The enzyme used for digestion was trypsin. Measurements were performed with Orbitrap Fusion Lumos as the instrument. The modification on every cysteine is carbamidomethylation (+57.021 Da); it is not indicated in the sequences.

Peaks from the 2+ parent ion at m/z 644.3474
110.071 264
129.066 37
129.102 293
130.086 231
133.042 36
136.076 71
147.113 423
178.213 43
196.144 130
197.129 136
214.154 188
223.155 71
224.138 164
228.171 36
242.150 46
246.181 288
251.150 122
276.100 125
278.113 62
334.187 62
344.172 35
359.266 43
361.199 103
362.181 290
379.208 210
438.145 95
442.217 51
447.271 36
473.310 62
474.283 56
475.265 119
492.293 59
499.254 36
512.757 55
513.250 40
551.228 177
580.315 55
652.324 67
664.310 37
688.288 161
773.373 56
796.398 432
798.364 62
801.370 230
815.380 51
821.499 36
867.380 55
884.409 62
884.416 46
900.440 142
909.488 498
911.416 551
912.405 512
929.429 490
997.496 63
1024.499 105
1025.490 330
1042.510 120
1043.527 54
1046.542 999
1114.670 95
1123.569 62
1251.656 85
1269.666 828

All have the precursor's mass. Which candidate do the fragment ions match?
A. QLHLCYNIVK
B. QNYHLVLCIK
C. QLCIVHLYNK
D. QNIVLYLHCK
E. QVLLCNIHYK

A
Matching b and y ions: 15 for A, 2 for B, 4 for C, 2 for D and 2 for E.

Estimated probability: 0.99
Peak annotations:
  1046.542 y8+
  911.416 b7-H2O+
  912.405 b7-NH3+
  909.488 y7+
  929.429 b7+
  796.398 y6+
  147.113 y1+
  1025.490 b8-NH3+
  129.102 y1-H2O+
  362.181 b3-NH3+
  246.181 y2+
  110.071 Imm-H
  130.086 y1-NH3+
  379.208 b3+
  214.154 a2+
  551.228 int(LCYN)
  224.138 b2-H2O+
  251.150 int(LH)
  1042.510 b8+
  475.265 b4-NH3+
  1024.499 b8-H2O+
  361.199 b3-H2O+
  438.145 int(CYN)
  223.155 int(LH-CO)
  136.076 Imm-Y
  652.324 b5+
  473.310 y4+
  798.364 b6-NH3+
  278.113 int(YN)
  1123.569 b9-H2O+
  492.293 b4+
  474.283 b4-H2O+
  580.315 y9++
  512.757 b8-H2O++
  815.380 b6+
  242.150 b2+
  359.266 y3+
  513.250 b8-NH3++
  228.171 y2-H2O+
  133.042 Imm-C(cam)